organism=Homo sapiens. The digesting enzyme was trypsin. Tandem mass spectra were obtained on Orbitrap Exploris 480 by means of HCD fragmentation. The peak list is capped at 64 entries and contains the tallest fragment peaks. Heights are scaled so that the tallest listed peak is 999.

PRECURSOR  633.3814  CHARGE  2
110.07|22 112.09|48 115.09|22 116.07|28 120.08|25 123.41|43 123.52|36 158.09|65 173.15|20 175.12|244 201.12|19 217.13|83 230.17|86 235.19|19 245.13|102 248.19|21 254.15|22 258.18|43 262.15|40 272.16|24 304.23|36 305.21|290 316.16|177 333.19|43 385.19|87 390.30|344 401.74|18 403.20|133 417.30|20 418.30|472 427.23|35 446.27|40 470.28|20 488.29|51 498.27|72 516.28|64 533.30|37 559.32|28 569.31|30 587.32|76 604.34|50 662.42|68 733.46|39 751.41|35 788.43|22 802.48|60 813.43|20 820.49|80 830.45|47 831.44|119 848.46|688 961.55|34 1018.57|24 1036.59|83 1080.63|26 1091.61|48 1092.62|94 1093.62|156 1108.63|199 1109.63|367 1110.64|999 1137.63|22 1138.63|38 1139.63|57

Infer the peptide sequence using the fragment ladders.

With m/z 633.3814 and charge 2+, the precursor has a neutral mass of 1264.748 Da.

Reading from the C-terminal end, the y series starts at water plus a proton (19.018):
y1 175.12: +156.10 = R
y2 262.15: +87.03 = S
y3 333.19: +71.04 = A
y4 446.27: +113.08 = L/I
y5 533.30: +87.03 = S
y6 604.34: +71.04 = A
y7 751.41: +147.07 = F
y8 848.46: +97.05 = P
Interval from the last y ion to the full peptide (MH+): 417.30 = L/I with the terminal +304.21

The b series goes from the N-terminus, and its starting value is a proton (1.007):
b1 418.30: +417.29 = L/I with the terminal +304.21
b3 662.42: +244.12 = perhaps F + P, or L/I + M (order unknown)
b4 733.46: +71.04 = A
b5 820.49: +87.03 = S

Peptide match (tmtpro)-IPFASLASR; calc. mass 1264.746 Da. The steps do not tell L from I, so the letters chosen there are not shown by the ladders.

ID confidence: very high
Annotated peaks:
* 112.09 = immonium R-NH3
* 120.08 = immonium F
* 158.09 = y1-NH3
* 175.12 = y1
* 201.12 = int SL
* 217.13 = int PF-CO
* 245.13 = int PF
* 254.15 = int ASL-H2O
* 262.15 = y2
* 272.16 = int ASL
* 305.21 = tag ion
* 316.16 = y3-NH3
* 333.19 = y3
* 390.30 = a1
* 403.20 = int PFAS
* 418.30 = b1
* 446.27 = y4
* 516.28 = y5-NH3
* 533.30 = y5
* 587.32 = y6-NH3
* 604.34 = y6
* 662.42 = b3
* 733.46 = b4
* 751.41 = y7
* 802.48 = b5-H2O
* 820.49 = b5
* 830.45 = y8-H2O
* 831.44 = y8-NH3
* 848.46 = y8